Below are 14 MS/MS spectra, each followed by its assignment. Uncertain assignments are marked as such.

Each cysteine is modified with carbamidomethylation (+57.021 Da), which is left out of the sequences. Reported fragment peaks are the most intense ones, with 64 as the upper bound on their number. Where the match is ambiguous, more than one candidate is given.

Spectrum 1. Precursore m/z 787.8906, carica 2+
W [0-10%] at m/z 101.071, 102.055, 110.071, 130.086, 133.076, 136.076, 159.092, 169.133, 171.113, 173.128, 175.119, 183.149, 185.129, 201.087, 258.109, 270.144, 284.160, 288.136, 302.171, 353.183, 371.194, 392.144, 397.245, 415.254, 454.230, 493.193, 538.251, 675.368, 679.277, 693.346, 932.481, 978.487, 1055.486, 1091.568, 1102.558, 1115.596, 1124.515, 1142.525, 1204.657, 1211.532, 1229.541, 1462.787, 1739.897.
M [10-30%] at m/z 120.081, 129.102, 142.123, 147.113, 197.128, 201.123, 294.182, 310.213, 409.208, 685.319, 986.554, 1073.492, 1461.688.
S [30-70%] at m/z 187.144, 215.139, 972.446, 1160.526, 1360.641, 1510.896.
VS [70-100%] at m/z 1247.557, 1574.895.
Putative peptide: ITISSTWTFEDFK [almost certain, 99%]
Identified fragments:
- y(1), 147.113
- y(2), 294.182
- y(3), 409.208
- y(4), 538.251
- y(5), 685.319
- y(7), 972.446
- y(8), 1073.492
- y(9), 1160.526
- y(10), 1247.557
- y(11), 1360.641
- y(12), 1461.688
- b(2), 215.139
- b(4), 415.254
- y(1)-H2O, 129.102
- y(1)-NH3, 130.086
- y(8)-H2O, 1055.486
- y(9)-H2O, 1142.525
- y(10)-H2O, 1229.541
- b(2)-H2O, 197.128
- b(3)-H2O, 310.213
- b(4)-H2O, 397.245
- a(2), 187.144
- IS-CO internal, 173.128
- IS internal, 201.123
- TIS-H2O internal, 284.160
- TW internal, 288.136
- TIS internal, 302.171
- FED internal, 392.144
- TFED internal, 493.193
- imm(E), 102.055
- imm(F), 120.081
- imm(W), 159.092

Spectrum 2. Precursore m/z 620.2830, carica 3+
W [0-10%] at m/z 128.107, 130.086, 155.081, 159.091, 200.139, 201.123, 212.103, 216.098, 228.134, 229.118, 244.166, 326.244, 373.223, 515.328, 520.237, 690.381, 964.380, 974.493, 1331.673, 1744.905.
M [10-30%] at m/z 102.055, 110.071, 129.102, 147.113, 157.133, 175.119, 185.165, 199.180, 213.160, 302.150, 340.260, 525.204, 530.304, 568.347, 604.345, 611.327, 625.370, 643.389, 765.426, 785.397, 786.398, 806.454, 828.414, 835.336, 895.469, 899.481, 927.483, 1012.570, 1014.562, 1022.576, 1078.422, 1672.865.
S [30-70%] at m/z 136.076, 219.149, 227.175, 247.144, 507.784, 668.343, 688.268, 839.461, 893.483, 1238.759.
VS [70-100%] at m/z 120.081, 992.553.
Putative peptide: HQSGDYFENIGGM[Oxidation]LFK [almost certain, 99%]
Identified fragments:
- y(1), 147.113
- y(5), 611.327
- y(6), 668.343
- y(8), 895.469
- b(5), 525.204
- b(6), 688.268
- b(7), 835.336
- b(8), 964.380
- b(9), 1078.422
- y(1)-H2O, 129.102
- y(1)-NH3, 130.086
- y(6)-CH4SO, 604.345
- IGG internal, 228.134
- imm(E), 102.055
- imm(H), 110.071
- imm(F), 120.081
- imm(Y), 136.076

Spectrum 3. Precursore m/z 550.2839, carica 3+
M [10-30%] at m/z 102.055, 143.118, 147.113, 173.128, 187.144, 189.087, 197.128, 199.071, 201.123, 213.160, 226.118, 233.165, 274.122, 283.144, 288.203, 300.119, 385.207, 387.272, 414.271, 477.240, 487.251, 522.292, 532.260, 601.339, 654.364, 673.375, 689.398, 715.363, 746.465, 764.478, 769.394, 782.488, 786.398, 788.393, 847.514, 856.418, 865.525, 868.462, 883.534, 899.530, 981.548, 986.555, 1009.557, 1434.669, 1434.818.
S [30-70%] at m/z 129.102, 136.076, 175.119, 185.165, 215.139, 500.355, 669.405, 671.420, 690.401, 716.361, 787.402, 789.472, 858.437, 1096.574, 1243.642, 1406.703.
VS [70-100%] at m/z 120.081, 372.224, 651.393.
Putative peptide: EIYFDLVDHDKVR [almost certain, 99%]
Identified fragments:
- y(1), 175.119
- y(5), 654.364
- y(6), 769.394
- y(7), 868.462
- y(8), 981.548
- y(9), 1096.574
- y(10), 1243.642
- y(11), 1406.703
- a(1), 102.055
- a(2), 215.139
- imm(F), 120.081
- imm(Y), 136.076

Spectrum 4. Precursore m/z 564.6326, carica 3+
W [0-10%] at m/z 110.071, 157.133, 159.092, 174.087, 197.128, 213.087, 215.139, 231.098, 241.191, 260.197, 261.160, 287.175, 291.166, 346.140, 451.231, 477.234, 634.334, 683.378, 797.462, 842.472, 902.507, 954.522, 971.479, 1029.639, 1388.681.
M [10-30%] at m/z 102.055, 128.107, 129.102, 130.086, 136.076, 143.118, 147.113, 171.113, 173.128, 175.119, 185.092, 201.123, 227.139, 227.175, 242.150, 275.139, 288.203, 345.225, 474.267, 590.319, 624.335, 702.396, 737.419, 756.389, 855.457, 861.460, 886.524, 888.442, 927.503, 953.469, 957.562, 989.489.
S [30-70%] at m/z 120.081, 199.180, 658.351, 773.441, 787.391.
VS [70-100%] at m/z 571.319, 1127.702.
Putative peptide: LLESFLTTESPEGLR [almost certain, 99%]
Identified fragments:
- y(1), 175.119
- y(2), 288.203
- y(3), 345.225
- y(4), 474.267
- y(5), 571.319
- y(6), 658.351
- y(7), 787.391
- y(8), 888.442
- y(9), 989.489
- b(2), 227.175
- b(5), 590.319
- y(9)-H2O, 971.479
- a(2), 199.180
- LESF internal, 477.234
- imm(E), 102.055
- imm(F), 120.081

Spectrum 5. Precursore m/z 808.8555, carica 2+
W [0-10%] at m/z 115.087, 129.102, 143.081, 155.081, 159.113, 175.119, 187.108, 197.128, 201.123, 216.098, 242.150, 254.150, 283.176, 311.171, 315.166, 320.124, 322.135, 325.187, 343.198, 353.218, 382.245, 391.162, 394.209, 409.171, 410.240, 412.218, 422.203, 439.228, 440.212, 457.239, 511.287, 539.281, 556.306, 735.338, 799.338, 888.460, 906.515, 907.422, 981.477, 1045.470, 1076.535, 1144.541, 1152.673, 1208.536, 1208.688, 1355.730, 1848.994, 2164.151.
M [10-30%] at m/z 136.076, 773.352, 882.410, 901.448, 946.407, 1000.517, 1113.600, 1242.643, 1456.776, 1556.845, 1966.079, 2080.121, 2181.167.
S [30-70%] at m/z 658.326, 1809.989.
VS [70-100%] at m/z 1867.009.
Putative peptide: YSSAYVFSFENM[Oxidation]R [highly likely, 90%]
Identified fragments:
- y(1), 175.119
- y(6), 799.338
- y(7), 946.407
- y(8), 1045.470
- y(9), 1208.536
- b(4), 409.171
- y(6)-CH4SO, 735.338
- y(7)-CH4SO, 882.410
- y(8)-CH4SO, 981.477
- y(9)-CH4SO, 1144.541
- b(3)-H2O, 320.124
- b(4)-H2O, 391.162
- imm(Y), 136.076

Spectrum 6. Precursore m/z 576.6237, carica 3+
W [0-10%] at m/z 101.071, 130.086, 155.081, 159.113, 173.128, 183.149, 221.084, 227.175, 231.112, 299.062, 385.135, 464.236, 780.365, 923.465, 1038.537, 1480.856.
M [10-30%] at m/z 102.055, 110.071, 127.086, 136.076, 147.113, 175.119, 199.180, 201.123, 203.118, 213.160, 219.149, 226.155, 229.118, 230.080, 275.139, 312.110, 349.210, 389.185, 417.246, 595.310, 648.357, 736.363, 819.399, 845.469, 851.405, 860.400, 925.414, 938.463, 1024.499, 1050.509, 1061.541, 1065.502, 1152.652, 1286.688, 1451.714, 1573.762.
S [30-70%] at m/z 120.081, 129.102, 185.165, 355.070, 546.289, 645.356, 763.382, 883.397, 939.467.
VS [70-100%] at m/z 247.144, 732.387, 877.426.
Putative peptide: VLHEQEM[Oxidation]LSVELER [almost certain, 99%]
Identified fragments:
- y(1), 175.119
- y(3), 417.246
- y(4), 546.289
- y(5), 645.356
- y(6), 732.387
- y(7), 845.469
- b(2), 213.160
- b(6), 736.363
- b(7), 883.397
- y(12)-CH4SO, 1451.714
- b(7)-CH4SO, 819.399
- b(9)-H2O, 1065.502
- a(2), 185.165
- imm(Q), 101.071
- imm(E), 102.055
- imm(H), 110.071

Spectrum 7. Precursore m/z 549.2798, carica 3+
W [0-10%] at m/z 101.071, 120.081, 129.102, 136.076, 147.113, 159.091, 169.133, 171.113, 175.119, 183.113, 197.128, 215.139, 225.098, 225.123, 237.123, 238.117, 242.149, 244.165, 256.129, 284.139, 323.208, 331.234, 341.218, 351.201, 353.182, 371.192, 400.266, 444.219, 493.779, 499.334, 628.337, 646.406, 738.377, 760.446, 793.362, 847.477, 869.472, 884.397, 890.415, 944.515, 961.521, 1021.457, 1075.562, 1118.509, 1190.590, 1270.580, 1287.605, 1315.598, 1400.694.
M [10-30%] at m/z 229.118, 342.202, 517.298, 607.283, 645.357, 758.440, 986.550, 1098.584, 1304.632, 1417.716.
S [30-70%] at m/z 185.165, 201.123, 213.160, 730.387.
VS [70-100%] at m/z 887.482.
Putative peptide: DIINDNNSNFVRPK [almost certain, 99%]
Identified fragments:
- y(1), 147.113
- y(2), 244.165
- y(3), 400.266
- y(4), 499.334
- y(5), 646.406
- y(6), 760.446
- y(7), 847.477
- y(8), 961.521
- y(9), 1075.562
- y(10), 1190.590
- y(11), 1304.632
- y(12), 1417.716
- b(2), 229.118
- b(3), 342.202
- y(1)-H2O, 129.102
- y(11)-NH3, 1287.605
- y(12)-NH3, 1400.694
- a(2), 201.123
- IIN internal, 341.218
- imm(F), 120.081

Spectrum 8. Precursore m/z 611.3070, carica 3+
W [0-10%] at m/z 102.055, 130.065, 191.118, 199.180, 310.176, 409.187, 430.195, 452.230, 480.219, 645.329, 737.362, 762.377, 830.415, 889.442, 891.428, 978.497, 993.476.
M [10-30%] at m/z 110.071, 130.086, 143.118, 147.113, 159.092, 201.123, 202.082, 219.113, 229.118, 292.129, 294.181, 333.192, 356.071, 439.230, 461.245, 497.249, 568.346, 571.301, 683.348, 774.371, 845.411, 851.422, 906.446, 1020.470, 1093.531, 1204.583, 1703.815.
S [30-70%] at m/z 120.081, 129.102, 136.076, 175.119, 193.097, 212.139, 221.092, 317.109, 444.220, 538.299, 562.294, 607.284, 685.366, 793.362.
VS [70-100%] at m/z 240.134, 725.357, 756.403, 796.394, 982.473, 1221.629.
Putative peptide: KPDEITKEEYAAFYK [more likely than not, 80%]
Identified fragments:
- y(1), 147.113
- y(2), 310.176
- y(6), 762.377
- y(7), 891.428
- y(8), 1020.470
- y(14), 1703.815
- y(1)-H2O, 129.102
- y(1)-NH3, 130.086
- y(12)-H2O^2, 737.362
- imm(E), 102.055
- imm(F), 120.081
- imm(Y), 136.076

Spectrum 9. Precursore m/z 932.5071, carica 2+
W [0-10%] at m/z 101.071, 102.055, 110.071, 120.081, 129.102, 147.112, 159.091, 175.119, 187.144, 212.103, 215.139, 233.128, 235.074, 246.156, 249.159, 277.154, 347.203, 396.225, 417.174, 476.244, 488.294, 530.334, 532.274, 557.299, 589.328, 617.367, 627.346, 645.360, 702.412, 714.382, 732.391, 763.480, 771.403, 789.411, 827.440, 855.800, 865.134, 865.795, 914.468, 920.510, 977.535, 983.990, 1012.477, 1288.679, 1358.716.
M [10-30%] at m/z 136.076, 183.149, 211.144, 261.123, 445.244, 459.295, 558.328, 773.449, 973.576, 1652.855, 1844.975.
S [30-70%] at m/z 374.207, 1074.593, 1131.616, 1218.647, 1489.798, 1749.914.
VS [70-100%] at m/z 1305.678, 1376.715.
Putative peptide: no confident match

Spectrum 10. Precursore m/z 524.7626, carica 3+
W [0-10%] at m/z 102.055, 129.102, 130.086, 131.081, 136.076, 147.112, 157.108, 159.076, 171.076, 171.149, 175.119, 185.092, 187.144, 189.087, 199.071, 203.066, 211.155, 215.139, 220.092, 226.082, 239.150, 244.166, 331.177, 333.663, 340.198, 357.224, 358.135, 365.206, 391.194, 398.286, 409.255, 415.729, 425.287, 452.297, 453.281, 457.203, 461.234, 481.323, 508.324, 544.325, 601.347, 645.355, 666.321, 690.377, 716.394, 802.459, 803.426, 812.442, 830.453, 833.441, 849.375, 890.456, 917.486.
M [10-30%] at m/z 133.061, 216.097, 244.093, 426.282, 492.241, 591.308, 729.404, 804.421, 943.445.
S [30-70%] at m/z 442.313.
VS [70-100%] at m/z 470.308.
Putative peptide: unidentified

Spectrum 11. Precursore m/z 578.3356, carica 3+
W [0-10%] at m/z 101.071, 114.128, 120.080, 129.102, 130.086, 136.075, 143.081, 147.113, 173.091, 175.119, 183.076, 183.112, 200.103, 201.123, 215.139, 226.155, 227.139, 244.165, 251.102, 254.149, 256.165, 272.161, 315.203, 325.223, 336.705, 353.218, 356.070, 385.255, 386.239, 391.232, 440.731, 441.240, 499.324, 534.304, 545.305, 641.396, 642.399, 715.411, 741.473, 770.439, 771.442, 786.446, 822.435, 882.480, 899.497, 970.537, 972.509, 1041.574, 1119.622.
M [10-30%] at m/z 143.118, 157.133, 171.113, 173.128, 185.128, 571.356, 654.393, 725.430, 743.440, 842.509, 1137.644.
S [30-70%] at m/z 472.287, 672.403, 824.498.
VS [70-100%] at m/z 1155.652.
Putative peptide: none found

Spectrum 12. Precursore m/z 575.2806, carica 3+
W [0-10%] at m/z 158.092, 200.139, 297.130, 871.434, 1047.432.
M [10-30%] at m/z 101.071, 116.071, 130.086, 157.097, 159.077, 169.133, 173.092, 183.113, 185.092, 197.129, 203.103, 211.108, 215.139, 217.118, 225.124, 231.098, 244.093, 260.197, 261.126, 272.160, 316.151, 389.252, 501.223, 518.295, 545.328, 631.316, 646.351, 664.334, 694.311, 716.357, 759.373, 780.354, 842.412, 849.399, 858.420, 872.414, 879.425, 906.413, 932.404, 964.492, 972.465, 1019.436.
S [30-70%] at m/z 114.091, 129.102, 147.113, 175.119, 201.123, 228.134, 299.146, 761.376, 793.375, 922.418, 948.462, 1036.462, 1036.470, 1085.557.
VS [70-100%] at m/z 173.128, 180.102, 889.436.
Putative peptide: no confident match

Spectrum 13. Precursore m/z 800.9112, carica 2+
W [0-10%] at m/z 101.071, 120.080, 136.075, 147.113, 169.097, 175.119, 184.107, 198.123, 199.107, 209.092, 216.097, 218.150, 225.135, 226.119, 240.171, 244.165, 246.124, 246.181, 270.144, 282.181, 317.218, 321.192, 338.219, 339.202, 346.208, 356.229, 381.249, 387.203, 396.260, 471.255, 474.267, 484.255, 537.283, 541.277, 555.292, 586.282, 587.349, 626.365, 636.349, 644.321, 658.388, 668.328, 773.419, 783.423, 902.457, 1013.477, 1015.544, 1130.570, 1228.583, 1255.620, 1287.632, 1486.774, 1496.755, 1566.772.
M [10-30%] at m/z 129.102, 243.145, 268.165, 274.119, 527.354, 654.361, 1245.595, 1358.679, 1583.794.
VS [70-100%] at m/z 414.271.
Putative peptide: KNLDCAYASFKGVK [highly likely, 85%]
Identified fragments:
- y(1), 147.113
- y(2), 246.181
- y(10), 1130.570
- y(11), 1245.595
- y(12), 1358.679
- b(2), 243.145
- b(3), 356.229
- b(4), 471.255
- y(1)-H2O, 129.102
- y(4)-NH3, 414.271
- b(2)-H2O, 225.135
- b(2)-NH3, 226.119
- b(3)-H2O, 338.219
- b(3)-NH3, 339.202
- imm(F), 120.080
- imm(Y), 136.075

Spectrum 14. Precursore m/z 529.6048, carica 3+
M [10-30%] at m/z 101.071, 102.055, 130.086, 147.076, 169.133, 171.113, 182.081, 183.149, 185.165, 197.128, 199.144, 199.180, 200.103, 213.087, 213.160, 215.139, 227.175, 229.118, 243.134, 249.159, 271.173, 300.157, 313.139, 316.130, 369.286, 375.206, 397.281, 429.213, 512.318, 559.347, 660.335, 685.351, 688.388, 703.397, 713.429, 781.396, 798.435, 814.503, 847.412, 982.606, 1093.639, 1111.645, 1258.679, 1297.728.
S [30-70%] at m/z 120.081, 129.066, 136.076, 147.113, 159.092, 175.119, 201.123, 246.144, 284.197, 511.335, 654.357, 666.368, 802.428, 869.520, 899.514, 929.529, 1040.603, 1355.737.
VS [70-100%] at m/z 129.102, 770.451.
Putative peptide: ECWELVGGGQKPVK [almost certain, 99%]
Identified fragments:
- y(1), 147.113
- y(7), 713.429
- y(8), 770.451
- y(9), 869.520
- y(10), 982.606
- y(11), 1111.645
- y(12), 1297.728
- y(1)-H2O, 129.102
- y(1)-NH3, 130.086
- y(11)-H2O, 1093.639
- a(1), 102.055
- WEL internal, 429.213
- imm(Q), 101.071
- imm(W), 159.092

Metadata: The sample derives from Nicotiana benthamiana. Proteolytic enzyme: trypsin. Charge deconvolution was applied to those fragments whose charge was readable.